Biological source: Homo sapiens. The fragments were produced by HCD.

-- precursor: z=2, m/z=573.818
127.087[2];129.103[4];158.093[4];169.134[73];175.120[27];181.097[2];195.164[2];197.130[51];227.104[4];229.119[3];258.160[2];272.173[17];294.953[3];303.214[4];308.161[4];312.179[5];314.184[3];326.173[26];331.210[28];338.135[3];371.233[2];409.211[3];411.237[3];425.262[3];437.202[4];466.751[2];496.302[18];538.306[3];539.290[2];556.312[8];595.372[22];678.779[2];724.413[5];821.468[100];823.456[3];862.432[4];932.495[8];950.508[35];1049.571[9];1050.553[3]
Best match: PVEPEVAIHR
How sure: 99%
Next best: none in contention
Molecular formula: C51H83N15O15
Source protein: Small ribosomal subunit protein uS10 (RPS20, P60866)
Location: 10-19
Species: Homo sapiens
Observed mass: 1145.621 Da
Residues whose order the peaks leave open: none
Peak labels: y1 175.120, y2 312.179, y3 425.262, y4 496.302, y5 595.372, y6 724.413, y7 821.468, y7(2+) 411.237, y8 950.508, y9 1049.571, b2 197.130, b3 326.173, y1-NH3 158.093, y8-H2O 932.495, y8-H2O(2+) 466.751, b3-H2O 308.161, a2 169.134, EP internal 227.104, VE internal 229.119